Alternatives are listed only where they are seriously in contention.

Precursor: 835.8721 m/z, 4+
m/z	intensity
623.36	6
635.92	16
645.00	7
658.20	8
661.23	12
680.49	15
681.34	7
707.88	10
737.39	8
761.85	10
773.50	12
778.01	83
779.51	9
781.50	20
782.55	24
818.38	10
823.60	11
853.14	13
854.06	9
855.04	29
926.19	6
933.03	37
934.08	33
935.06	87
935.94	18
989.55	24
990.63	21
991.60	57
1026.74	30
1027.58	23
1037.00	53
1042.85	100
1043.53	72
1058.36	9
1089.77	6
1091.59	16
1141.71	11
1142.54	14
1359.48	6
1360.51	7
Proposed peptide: LTPGC[Carbamidomethyl]EAEAETEAIC[Carbamidomethyl]FFVQQFTDMEHNR[Label:13C(6)15N(4)] (prob. 0.90)
Elemental formula: C136[13C]6H212N34[15N]4O49S3; Theoretical neutral mass: 3339.4510 Da; Error: +2.5 ppm; Source protein: Fatty acid synthase (FASN, P49327); Location: 2355-2382; Measured neutral mass: 3339.459 Da; Order taken from the database: L1-T2, P3-E6, A7-E10, V18-Q20, F21-R28
Peak labels:
1042.85 y26 3+
935.06 y14 2+
991.60 y15 2+ or y24 3+
855.04 y13 2+
781.50 y12 2+
1091.59 y17 2+
680.49 b13 2+
1141.71 b20 2+
761.85 y18 3+
707.88 y11 2+
1058.36 b10
658.20 b6
645.00 b12 2+
1360.51 b13 iso1
1359.48 b13

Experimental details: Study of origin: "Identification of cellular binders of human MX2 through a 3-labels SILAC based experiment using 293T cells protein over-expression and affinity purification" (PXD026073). Taxonomy: Homo sapiens. Experimental condition: strain: 293T; material: cell lysate; extract: streptavidin affinity purification. Enzymatic digestion was performed using trypsin. Tandem mass spectra were obtained on LTQ Orbitrap Velos. Expect fragment mass errors of up to 0.5 m/z.